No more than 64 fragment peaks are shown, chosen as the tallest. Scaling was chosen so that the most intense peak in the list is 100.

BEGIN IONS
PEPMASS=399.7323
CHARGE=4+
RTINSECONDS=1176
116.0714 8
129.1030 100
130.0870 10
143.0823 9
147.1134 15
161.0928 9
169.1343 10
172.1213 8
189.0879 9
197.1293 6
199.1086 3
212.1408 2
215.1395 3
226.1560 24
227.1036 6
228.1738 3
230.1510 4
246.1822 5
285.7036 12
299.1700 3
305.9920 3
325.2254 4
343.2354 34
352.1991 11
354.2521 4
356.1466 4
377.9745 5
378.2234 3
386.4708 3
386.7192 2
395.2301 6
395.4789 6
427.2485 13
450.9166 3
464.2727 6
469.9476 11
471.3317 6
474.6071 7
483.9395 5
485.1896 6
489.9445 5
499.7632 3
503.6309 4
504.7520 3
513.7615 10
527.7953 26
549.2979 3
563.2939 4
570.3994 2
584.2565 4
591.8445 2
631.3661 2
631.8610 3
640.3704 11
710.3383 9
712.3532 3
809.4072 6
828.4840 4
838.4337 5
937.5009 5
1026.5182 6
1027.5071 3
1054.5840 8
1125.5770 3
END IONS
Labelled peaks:
mz,ion
129.1030,y1-H2O
130.0870,y1-NH3
147.1134,y1
161.0928,a2
169.1343,int PV-CO
172.1213,y3 2+
189.0879,b2
197.1293,int PV
199.1086,b4-NH3 2+
212.1408,int TK-H2O
226.1560,int KP
227.1036,int PE
228.1738,y2-H2O
230.1510,int TK
246.1822,y2
285.7036,y5 2+
299.1700,b3-H2O
325.2254,y3-H2O
343.2354,y3
352.1991,y9 3+
354.2521,int KPK
356.1466,int PEE
377.9745,y13 4+
378.2234,y13 4+ M+1
395.2301,parent-H2O 4+
395.4789,parent-NH3 4+
427.2485,y11 3+
450.9166,b12 3+
469.9476,y12 3+
471.3317,y4
483.9395,b13 3+
485.1896,int PEEE
503.6309,y13 3+
504.7520,b9-H2O 2+
513.7615,b9 2+
527.7953,y9 2+
563.2939,b10 2+
570.3994,y5
584.2565,int PEEEV
591.8445,y10 2+
631.3661,y11-H2O 2+
631.8610,y11-NH3 2+
640.3704,y11 2+
710.3383,int PKPEEE
712.3532,int PEEEVK
828.4840,y7
1026.5182,b9
1054.5840,y9
1125.5770,b10
Possible identities:
#1 STKPKPEEEVKPVK - 0.99
PTMs: none | Precursor error: +4.4 ppm | Bonds covered: 11 of 13 | Source protein: BRO1 domain-containing protein BROX (BROX, Q5VW32) | Position in protein: 383-396 | Taxon: Homo sapiens | Measured neutral mass: 1594.900 Da | Order taken from the database: P6-E7

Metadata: Sample organism: Homo sapiens. Tandem mass spectra were obtained by HCD.